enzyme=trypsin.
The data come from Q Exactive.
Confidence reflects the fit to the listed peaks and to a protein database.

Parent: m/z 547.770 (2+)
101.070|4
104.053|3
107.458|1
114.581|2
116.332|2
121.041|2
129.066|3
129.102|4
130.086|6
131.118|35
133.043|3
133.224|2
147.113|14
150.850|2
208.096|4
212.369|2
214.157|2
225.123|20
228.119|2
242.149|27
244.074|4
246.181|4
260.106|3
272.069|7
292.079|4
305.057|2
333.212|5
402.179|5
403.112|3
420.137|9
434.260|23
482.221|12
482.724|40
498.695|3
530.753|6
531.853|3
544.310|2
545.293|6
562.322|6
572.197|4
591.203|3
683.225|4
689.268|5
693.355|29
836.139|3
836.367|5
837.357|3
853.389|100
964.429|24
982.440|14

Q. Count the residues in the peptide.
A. Length: 9 residues.

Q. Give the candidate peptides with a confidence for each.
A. IQC[Carbamidomethyl]MQTSVK
Chance of being right: 0.99

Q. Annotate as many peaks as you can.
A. 101.070 -> immonium Q, 104.053 -> immonium M, 129.102 -> y1-H2O, 130.086 -> y1-NH3, 133.043 -> immonium C(cam), 147.113 -> y1, 214.157 -> a2, 225.123 -> b2-NH3, 242.149 -> b2, 246.181 -> y2, 260.106 -> int. MQ, 292.079 -> int. C[Carbamidomethyl]M, 333.212 -> y3, 402.179 -> b3, 420.137 -> int. QC[Carbamidomethyl]M, 434.260 -> y4, 482.221 -> y8-H2O 2+, 544.310 -> y5-H2O, 545.293 -> y5-NH3, 562.322 -> y5, 693.355 -> y6, 836.367 -> y7-NH3, 853.389 -> y7, 964.429 -> y8-NH3

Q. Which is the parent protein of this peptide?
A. AT20528p (CG3213, A9UN17), residues 294 to 302 (other genes whose proteins hold it: 1).